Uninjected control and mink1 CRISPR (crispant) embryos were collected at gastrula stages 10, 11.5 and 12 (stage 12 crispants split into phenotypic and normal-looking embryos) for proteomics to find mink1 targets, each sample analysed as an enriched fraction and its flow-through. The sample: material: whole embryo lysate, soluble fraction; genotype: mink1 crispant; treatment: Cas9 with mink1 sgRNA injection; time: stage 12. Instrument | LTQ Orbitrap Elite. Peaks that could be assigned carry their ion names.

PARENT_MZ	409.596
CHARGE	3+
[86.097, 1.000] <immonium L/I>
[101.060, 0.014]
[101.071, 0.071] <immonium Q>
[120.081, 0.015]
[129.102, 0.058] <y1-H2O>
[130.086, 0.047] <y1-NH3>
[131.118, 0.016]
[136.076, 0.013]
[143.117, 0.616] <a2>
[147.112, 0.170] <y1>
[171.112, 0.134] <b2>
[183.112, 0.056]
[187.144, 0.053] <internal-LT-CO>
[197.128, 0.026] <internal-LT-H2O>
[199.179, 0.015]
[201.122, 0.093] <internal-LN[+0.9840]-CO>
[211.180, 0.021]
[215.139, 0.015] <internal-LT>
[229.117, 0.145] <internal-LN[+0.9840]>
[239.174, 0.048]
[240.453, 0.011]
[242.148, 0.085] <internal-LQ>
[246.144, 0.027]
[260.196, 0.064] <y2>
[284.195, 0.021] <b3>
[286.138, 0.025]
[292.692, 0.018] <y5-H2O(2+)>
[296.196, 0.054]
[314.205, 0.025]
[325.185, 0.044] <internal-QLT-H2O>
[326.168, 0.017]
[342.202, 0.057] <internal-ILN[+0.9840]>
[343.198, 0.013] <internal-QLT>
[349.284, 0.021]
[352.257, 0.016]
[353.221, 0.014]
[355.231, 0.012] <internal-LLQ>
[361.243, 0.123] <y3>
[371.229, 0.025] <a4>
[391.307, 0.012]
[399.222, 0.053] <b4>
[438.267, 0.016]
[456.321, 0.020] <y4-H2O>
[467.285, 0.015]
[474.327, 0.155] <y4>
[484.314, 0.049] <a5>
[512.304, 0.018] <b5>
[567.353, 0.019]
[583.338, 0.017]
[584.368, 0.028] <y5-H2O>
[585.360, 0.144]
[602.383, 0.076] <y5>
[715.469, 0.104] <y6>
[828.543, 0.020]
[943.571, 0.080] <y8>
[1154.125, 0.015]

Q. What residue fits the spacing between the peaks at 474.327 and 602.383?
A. A residue mass of 128.059, that of glutamine (Q), matches the observed gap of 128.056.

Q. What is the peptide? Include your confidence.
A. GILN[+0.9840]LLQLTLK (very strong)

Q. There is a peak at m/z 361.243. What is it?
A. The peak at m/z 361.243 is the ion y3, which here means the last 3 residues (TLK), charge 1+.

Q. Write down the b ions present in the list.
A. b2, b3, b4 and b5.

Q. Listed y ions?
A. y1, y2, y3, y4, y5, y6 and y8.

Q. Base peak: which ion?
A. The peak at m/z 86.097 is the ion immonium L/I, which here means the immonium ion of leucine or isoleucine.